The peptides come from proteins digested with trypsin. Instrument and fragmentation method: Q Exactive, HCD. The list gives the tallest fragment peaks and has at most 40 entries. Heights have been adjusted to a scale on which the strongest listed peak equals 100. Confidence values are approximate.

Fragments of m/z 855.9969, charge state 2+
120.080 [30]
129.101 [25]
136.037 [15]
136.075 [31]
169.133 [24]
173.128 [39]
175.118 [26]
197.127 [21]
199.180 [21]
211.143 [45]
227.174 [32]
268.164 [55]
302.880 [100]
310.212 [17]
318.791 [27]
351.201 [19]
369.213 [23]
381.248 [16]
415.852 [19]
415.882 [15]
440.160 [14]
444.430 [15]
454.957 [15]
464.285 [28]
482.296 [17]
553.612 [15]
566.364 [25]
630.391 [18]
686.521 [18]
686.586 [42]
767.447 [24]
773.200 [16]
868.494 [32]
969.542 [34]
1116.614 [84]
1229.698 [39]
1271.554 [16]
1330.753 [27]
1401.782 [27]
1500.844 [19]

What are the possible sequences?
#1 LPVATIFTTHATLLGR [99%]

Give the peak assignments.
120.080 Imm-F
169.133 internal-PV-CO
175.118 y1
197.127 internal-PV
199.180 internal-LL-CO
211.143 b2
227.174 internal-LL
268.164 internal-PVA
310.212 b3
369.213 internal-PVAT
381.248 b4
464.285 b5-H2O
482.296 b5
630.391 y6
767.447 y7
868.494 y8
969.542 y9
1116.614 y10
1229.698 y11
1330.753 y12
1401.782 y13
1500.844 y14

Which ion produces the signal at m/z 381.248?
Identity of m/z 381.248: b4 - the first 4 residues (LPVA), charge 1+.